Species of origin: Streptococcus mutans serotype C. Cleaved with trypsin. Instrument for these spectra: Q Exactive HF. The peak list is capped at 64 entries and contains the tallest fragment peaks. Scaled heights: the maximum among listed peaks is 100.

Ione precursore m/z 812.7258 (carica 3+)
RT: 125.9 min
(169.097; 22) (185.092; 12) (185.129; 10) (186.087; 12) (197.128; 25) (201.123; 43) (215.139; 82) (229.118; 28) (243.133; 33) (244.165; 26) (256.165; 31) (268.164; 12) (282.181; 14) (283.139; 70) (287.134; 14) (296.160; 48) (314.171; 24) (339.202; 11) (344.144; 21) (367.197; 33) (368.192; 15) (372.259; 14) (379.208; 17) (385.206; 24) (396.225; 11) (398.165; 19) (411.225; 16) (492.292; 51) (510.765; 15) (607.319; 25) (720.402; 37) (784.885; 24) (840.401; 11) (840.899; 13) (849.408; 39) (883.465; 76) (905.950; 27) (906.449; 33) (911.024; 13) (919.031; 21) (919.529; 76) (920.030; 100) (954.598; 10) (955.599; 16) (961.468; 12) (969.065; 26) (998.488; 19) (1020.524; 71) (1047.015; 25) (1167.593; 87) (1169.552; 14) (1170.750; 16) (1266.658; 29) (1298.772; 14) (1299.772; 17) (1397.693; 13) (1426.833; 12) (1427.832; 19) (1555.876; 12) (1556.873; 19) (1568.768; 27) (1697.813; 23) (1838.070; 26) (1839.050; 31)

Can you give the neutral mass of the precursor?
Mass (neutral) 2435.156 Da, computed as (m/z − 1.00728) × 3.

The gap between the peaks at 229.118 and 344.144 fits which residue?
For a gap of 115.026, the match is aspartate (D), with residue mass 115.027.

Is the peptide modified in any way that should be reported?
The answer is no.

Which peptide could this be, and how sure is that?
{"VEDPGQIEGNMVFHYLDIFGR": 0.99}

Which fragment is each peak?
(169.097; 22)[?] (185.092; 12)[?] (185.129; 10)[?] (186.087; 12)[GQ internal] (197.128; 25)[?] (201.123; 43)[a2] (215.139; 82)[?] (229.118; 28)[b2] (243.133; 33)[?] (244.165; 26)[?] (256.165; 31)[?] (268.164; 12)[?] (282.181; 14)[?] (283.139; 70)[PGQ internal] (287.134; 14)[?] (296.160; 48)[?] (314.171; 24)[?] (339.202; 11)[?] (344.144; 21)[b3] (367.197; 33)[?] (368.192; 15)[?] (372.259; 14)[?] (379.208; 17)[y3] (385.206; 24)[?] (396.225; 11)[PGQI internal] (398.165; 19)[DPGQ internal] (411.225; 16)[?] (492.292; 51)[y4] (510.765; 15)[y8²⁺] (607.319; 25)[y5] (720.402; 37)[y6] (784.885; 24)[y13²⁺] (840.401; 11)[y14-H2O²⁺] (840.899; 13)[y14-NH3²⁺] (849.408; 39)[y14²⁺] (883.465; 76)[y7] (905.950; 27)[y15²⁺] (906.449; 33)[y15²⁺ isotope] (911.024; 13)[?] (919.031; 21)[?] (919.529; 76)[?] (920.030; 100)[?] (954.598; 10)[?] (955.599; 16)[?] (961.468; 12)[y16-NH3²⁺] (969.065; 26)[?] (998.488; 19)[y17²⁺] (1020.524; 71)[y8] (1047.015; 25)[y18²⁺] (1167.593; 87)[y9] (1169.552; 14)[?] (1170.750; 16)[?] (1266.658; 29)[y10] (1298.772; 14)[?] (1299.772; 17)[?] (1397.693; 13)[y11] (1426.833; 12)[?] (1427.832; 19)[?] (1555.876; 12)[?] (1556.873; 19)[?] (1568.768; 27)[y13] (1697.813; 23)[y14] (1838.070; 26)[?] (1839.050; 31)[?]
Probably mixed in: EIAAIVPALEQETILNLLEKPK, charge 3, m/z 811.47; its peaks: b2 243.13, y2 244.17, b3 314.17, y3 372.26, b4 385.21, y8 954.60